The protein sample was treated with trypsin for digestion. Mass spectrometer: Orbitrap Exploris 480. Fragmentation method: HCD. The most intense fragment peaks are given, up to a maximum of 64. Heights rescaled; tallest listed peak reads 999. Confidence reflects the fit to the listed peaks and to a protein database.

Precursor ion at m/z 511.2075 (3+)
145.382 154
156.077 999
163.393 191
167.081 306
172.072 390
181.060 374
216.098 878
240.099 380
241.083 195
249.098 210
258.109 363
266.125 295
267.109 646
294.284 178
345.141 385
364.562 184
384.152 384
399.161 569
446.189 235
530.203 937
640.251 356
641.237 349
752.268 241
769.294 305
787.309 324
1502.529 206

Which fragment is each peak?
156.08 y1, 530.20 y4, 216.10 b2, 267.11 y2-NH3, 399.16 y3, 172.07 internal NG, 345.14 b3, 240.10 internal QE-H2O, 258.11 internal QE, 640.25 y5-H2O, 641.24 y5-NH3, 787.31 y6, 769.29 y6-H2O, 266.13 y2-H2O, 446.19 b4

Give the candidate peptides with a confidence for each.
SQETNGQEQMDQH
Confidence in the match: 0.99

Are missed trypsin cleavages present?
None.

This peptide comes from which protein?
Elongin-B (LOC113493415, A0A7E5VFX1), residues 107 to 119.

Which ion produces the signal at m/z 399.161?
It is y3 at m/z 399.161: the last 3 residues (DQH), charge 1+.

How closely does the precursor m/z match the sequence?
The calculated m/z comes out at 511.2074, for an error of +0.1 ppm.